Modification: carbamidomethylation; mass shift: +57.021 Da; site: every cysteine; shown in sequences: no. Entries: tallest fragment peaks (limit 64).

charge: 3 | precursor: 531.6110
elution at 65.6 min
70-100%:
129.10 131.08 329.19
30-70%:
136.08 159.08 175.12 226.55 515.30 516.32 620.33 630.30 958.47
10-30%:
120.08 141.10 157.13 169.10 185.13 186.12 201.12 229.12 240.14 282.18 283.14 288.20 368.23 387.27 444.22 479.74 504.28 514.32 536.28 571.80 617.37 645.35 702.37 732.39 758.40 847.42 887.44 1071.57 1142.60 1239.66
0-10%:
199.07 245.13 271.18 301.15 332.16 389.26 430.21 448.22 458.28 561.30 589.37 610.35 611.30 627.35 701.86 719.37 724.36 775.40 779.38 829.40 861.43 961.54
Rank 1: KFIDIEDSEEVLR (secure, 99%)
Modifications: none; Molecular formula: C70H113N17O25; Theoretical neutral mass: 1591.8094 Da; Intensity explained: 25%; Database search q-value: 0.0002; Taxon: Fervidobacterium pennivorans; Observed mass: 1591.811 Da
Ion assignments:
y1 +R 175.12
y2 +L 288.20
y3 +V 387.27
y4 +E 516.32
y5 +E 645.35
y6 +S 732.39
y7 +D 847.42
b3 +KFI 389.26
b4 +D 504.28
b5 +I 617.37
b7 +ED 861.43
y2-NH3 271.18
y5-H2O 627.35
y7-H2O 829.40
b3-H2O++ 186.12
a5 589.37
imm(F) 120.08

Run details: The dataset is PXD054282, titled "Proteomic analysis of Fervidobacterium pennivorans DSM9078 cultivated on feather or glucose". Sample origin: Fervidobacterium pennivorans DSM 9078. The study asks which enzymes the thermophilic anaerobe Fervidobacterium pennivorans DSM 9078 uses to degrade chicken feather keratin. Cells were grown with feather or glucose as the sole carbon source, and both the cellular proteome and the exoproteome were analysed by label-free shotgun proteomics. Conditions of this sample: strain: DSM 9078; genome: CP003260. Proteins were cut into peptides with trypsin. Mass spectrometer: Orbitrap Exploris 480.